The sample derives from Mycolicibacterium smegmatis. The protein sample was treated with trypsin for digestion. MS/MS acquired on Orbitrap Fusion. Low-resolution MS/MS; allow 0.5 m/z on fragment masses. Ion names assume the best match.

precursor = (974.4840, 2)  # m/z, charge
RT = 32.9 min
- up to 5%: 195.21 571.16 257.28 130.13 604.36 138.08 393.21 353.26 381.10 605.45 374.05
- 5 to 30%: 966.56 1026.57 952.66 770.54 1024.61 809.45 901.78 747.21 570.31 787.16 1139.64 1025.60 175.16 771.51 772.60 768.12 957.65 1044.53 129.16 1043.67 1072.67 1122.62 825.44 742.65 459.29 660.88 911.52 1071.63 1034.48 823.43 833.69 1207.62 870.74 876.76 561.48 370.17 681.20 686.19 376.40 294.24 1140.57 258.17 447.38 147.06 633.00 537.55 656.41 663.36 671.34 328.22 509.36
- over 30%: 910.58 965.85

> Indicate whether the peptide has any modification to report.
Yes, record carbamidomethylation on C7.

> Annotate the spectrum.
129.16 = a_1+ or y_1-H2O+ | 147.06 = y_1+ | 257.28 = y_2-H2O+ | 258.17 = y_2-NH3+ | 353.26 = b_3-NH3+ | 370.17 = b_3+ | 376.40 = y_3+ | 447.38 = y_4+ | 561.48 = y_5+ | 570.31 = b_9++ | 604.36 = b_5+ | 787.16 = b_13++ | 809.45 = y_7+ | 901.78 = b_15++ | 965.85 = precursor-H2O++ | 1024.61 = b_8+ | 1025.60 = b_8+ isotope | 1071.63 = y_9+ | 1122.62 = b_9-NH3+ | 1139.64 = b_9+ | 1140.57 = b_9+ isotope

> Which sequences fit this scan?
RGRPHLC[Carbamidomethyl]FDTFNATQK (99%)

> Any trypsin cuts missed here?
1, after R1.

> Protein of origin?
Zinc-dependent alcohol dehydrogenase AdhE2 (adhE2, I7GBX4), residues 101 to 116.

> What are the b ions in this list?
b3, b5, b8, b9, b13 and b15.